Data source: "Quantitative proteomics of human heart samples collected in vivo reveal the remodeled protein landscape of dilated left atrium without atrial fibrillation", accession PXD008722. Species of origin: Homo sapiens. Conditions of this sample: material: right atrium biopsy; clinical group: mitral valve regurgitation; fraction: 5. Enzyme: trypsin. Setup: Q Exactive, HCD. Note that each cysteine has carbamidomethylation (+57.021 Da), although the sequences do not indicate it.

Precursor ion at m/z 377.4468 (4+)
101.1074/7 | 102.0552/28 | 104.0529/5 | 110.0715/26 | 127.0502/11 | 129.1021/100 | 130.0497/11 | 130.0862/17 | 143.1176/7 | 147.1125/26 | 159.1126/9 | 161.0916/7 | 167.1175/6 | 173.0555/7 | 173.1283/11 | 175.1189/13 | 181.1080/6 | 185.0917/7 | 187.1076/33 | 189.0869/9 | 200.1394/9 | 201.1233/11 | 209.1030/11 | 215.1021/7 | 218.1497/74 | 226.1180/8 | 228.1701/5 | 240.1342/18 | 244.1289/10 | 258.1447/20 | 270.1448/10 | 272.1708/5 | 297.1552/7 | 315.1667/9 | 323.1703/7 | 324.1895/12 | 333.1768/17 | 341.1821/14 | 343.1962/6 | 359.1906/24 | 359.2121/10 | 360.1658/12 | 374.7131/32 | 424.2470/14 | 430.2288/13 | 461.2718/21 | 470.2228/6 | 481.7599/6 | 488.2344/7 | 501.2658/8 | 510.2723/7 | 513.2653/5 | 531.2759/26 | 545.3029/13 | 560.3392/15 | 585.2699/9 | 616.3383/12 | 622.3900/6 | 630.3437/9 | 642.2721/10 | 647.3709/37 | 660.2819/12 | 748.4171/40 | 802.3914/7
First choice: KETEGDVTSVKDAK (prob. 99%)
Modifications: none
Molecular formula: C62H107N17O26
Theoretical neutral mass: 1505.7573 Da
Precursor error: +0.5 ppm
Explained intensity: 74%
Bond coverage: 12 of 13
Protein match: T-complex protein 1 subunit theta (CCT8, P50990)
Residues: 225-238
Organism: Homo sapiens
Neutral mass: 1505.758 Da
Peak annotations:
101.1074/7 = a(1) | 102.0552/28 = imm(E) | 104.0529/5 = unknown | 110.0715/26 = unknown | 127.0502/11 = unknown | 129.1021/100 = y(1)-18 | 130.0497/11 = unknown | 130.0862/17 = y(1)-17 | 143.1176/7 = unknown | 147.1125/26 = y(1) | 159.1126/9 = int(SV-28) | 161.0916/7 = int(TS-28) | 167.1175/6 = unknown | 173.0555/7 = int(GD) | 173.1283/11 = unknown | 175.1189/13 = unknown | 181.1080/6 = unknown | 185.0917/7 = unknown | 187.1076/33 = int(SV) | 189.0869/9 = int(TS) | 200.1394/9 = y(2)-18 | 201.1233/11 = y(2)-17 | 209.1030/11 = unknown | 215.1021/7 = int(DV) | 218.1497/74 = y(2) | 226.1180/8 = unknown | 228.1701/5 = int(VK) | 240.1342/18 = b(2)-18 | 244.1289/10 = int(KD) | 258.1447/20 = b(2) | 270.1448/10 = unknown | 272.1708/5 = unknown | 297.1552/7 = unknown | 315.1667/9 = y(3)-18 | 323.1703/7 = unknown | 324.1895/12 = y(6)^2 | 333.1768/17 = y(3) | 341.1821/14 = b(3)-18 | 343.1962/6 = int(VKD) | 359.1906/24 = b(3) | 359.2121/10 = unknown | 360.1658/12 = unknown | 374.7131/32 = y(7)^2 | 424.2470/14 = y(8)^2 | 430.2288/13 = int(SVKD) | 461.2718/21 = y(4) | 470.2228/6 = b(4)-18 | 481.7599/6 = y(9)^2 | 488.2344/7 = b(4) | 501.2658/8 = y(10)-18^2 | 510.2723/7 = y(10)^2 | 513.2653/5 = unknown | 531.2759/26 = unknown | 545.3029/13 = unknown | 560.3392/15 = y(5) | 585.2699/9 = unknown | 616.3383/12 = unknown | 622.3900/6 = unknown | 630.3437/9 = y(6)-17 | 642.2721/10 = b(6)-18 | 647.3709/37 = y(6) | 660.2819/12 = b(6) | 748.4171/40 = y(7) | 802.3914/7 = unknown